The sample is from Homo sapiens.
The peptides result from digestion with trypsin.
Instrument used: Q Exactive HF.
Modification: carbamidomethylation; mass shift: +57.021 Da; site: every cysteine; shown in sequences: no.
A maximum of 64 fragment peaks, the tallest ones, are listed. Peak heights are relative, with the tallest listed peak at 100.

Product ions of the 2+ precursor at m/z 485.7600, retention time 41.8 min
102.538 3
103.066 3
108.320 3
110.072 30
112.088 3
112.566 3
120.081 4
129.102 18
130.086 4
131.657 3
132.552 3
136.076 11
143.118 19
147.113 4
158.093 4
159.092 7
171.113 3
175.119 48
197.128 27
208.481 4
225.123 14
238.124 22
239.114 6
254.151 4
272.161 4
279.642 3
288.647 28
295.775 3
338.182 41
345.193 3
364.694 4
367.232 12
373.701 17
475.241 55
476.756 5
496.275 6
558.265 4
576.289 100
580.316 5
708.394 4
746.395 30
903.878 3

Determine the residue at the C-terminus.
Arginine, written R.

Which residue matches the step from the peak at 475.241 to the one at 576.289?
The separation is 101.048, consistent with threonine (T) at residue mass 101.048.

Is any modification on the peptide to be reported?
Yes. To report: cyclisation to pyroglutamate on the N-terminus.

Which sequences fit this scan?
(-17.03)-QLGLTHYR
Match confidence: confident, 99%
Close rivals: none found

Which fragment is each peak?
576.289 [y_4] | 475.241 [y_3] | 175.119 [y_1] | 338.182 [y_2] | 110.072 [H immonium] | 746.395 [y_6] | 288.647 [y_4^2] | 197.128 [a_2] | 143.118 [internal-LG-CO] | 373.701 [y_6^2] | 225.123 [b_2] | 136.076 [Y immonium] | 239.114 [internal-TH] | 496.275 [b_5] | 476.756 [precursor-H2O^2] | 272.161 [internal-GLT] | 364.694 [y_6-H2O^2] | 158.093 [y_1-NH3] | 254.151 [a_3] | 345.193 [y_5^2] | 171.113 [internal-LG] | 279.642 [y_4-H2O^2] | 112.088 [R-NH3 immonium]

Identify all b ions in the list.
b2 and b5.

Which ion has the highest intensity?
m/z 576.289: y_4, the last 4 residues (THYR), charge 1+.

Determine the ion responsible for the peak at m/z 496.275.
mz=496.275; ion=b_5; description=the first 5 residues (QLGLT), charge 1+

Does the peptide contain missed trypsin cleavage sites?
No missed sites.